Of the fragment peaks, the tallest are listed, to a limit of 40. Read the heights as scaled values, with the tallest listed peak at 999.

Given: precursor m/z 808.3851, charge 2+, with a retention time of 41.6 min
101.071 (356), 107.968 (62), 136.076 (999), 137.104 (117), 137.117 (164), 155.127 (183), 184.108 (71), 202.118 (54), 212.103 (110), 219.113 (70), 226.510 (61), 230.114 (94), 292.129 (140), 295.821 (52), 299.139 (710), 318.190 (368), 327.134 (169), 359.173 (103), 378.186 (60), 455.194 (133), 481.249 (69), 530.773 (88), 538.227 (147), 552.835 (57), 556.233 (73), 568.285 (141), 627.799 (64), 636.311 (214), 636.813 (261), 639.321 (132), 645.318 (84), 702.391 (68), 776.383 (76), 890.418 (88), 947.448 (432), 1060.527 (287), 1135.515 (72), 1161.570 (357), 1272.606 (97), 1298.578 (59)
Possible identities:
#1 YYQTIGNHASYYK[Label:13C(6)15N(2)]: near certain, 99%
Molecular formula: C69[13C]6H102N16[15N]2O22; Matched intensity: 89%; Backbone bonds with an ion: 11 of 12; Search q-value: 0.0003; Species: Homo sapiens
What each peak is:
101.071: imm(Q)
136.076: imm(Y)
137.117: y1-H2O
155.127: y1
202.118: int. QT-CO
212.103: int. QT-H2O
230.114: int. QT
292.129: int. YQ
299.139: a2
318.190: y2
327.134: b2
455.194: b3
481.249: y3
530.773: y9++
538.227: b4-H2O
556.233: b4
568.285: y4
636.311: y11-H2O++
636.813: y11-NH3++
639.321: y5
645.318: y11++
776.383: y6
890.418: y7
947.448: y8
1060.527: y9
1135.515: b10
1161.570: y10
1272.606: y11-NH3
1298.578: b11

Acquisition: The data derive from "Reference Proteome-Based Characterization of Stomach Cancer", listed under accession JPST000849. Organism(s): Homo sapiens. Experimental condition: strain: SNU-1; material: cells; health: stomach cancer; fraction: fraction 7. Digested with trypsin. Recorded with HCD fragmentation (instrument: Q Exactive).